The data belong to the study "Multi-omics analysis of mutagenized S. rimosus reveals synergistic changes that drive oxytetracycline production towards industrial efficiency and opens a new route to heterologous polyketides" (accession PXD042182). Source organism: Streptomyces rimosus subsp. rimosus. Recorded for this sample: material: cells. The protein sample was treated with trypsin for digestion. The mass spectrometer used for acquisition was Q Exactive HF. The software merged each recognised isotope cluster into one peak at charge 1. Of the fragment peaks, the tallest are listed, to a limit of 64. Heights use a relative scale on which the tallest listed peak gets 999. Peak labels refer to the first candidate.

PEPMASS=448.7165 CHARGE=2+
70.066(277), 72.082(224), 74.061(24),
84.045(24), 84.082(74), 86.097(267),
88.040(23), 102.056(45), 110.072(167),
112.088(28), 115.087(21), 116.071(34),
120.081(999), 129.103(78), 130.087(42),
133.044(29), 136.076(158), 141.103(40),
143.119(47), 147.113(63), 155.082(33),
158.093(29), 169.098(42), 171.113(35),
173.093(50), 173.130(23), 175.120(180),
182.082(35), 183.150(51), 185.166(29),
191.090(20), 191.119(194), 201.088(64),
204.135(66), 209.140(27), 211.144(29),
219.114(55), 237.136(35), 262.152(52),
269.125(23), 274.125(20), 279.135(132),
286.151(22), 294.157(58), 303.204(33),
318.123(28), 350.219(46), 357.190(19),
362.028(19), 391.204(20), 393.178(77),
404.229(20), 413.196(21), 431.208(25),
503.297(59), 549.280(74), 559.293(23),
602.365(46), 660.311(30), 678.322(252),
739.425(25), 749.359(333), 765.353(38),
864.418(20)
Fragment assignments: 120.081 is immonium F; 749.359 is y(7); 70.066 is immonium P; 678.322 is y(6); 191.119 is a(2); 136.076 is immonium Y; 393.178 is y(4); 549.280 is y(5); 201.088 is int(AE); 219.114 is b(2); 173.093 is int(AE-CO); 102.056 is immonium E; 182.082 is y(1); 155.082 is int(PG); 660.311 is y(6)-H2O; 112.088 is immonium R-NH3; 84.045 is immonium E-H2O; 286.151 is int(ER); 357.190 is int(AER)
Plausible peptides: {"FAERPGGY": "98%"}
Modified residues: none; Chemical formula: C41H57N11O12; Precursor error: -0.4 ppm; Bonds covered: 5 of 7; Protein match: Large ribosomal subunit protein bL17 (rplQ, A0ABY3Z470); Position in protein: 87-94; Taxon: Streptomyces rimosus; Measured neutral mass: 895.418 Da; Termini: one end was not made by the enzyme